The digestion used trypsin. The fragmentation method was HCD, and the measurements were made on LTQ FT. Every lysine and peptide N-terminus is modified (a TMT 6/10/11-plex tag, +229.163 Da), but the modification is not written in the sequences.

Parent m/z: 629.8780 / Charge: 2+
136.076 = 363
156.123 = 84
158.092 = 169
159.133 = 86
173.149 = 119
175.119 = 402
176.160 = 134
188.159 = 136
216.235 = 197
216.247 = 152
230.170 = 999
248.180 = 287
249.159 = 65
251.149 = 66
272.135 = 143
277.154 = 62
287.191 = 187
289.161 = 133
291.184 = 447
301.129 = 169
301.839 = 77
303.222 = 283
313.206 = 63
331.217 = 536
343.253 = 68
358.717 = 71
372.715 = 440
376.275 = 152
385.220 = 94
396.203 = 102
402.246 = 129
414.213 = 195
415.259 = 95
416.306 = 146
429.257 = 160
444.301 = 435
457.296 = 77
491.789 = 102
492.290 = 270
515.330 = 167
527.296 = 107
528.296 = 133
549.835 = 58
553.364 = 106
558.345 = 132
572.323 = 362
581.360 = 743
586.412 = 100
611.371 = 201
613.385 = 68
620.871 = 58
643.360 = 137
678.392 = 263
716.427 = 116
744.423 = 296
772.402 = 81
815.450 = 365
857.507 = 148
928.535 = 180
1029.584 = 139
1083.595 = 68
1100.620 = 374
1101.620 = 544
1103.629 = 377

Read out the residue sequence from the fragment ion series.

With m/z 629.8780 and charge 2+, the precursor has a neutral mass of 1257.741 Da.

y series, C-terminal residue first, counted from water plus a proton (19.018):
y1 175.119: +156.101 = R
y? 289.161: +114.042 = tentatively N, or G + G
y? 402.246: +113.085 = L/I
y? 515.330: +113.084 = L/I
y? 678.392: +163.062 = Y
y? 815.450: +137.058 = H
y? 928.535: +113.085 = L/I
Taking the last y ion from MH+ leaves 330.21 = T with the terminal +229.16

Starting from a proton (1.007), the b series reads from the N-terminus:
b1 331.217: +330.210 = T with the terminal +229.16
b2 444.301: +113.084 = L/I
b3 581.360: +137.059 = H
b4 744.423: +163.063 = Y
b5 857.507: +113.084 = L/I

These steps get as far as TLHYLL<114.042>R, leaving the gaps open. L is written for L/I.

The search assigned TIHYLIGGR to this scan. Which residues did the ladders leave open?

114.042 = GG (calculated 114.043)
Calculated mass 1257.740 Da; observed 1257.741 Da.

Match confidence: confident, 99%
Peak assignments:
175.119 y1
289.161 y3
402.246 y4
515.330 y5
678.392 y6
815.450 y7
928.535 y8
331.217 b1
444.301 b2
581.360 b3
744.423 b4
372.715 b4^2
857.507 b5
429.257 b5^2
158.092 y1-NH3
272.135 y3-NH3
385.220 y4-NH3
303.222 a1
416.306 a2
553.364 a3
716.427 a4
620.871 p-H2O^2
249.159 int(YL-CO)
251.149 int(IH)
277.154 int(YL)
301.129 int(HY)
414.213 int(IHY)
527.296 int(IHYL)
136.076 Imm-Y
230.170 intact tag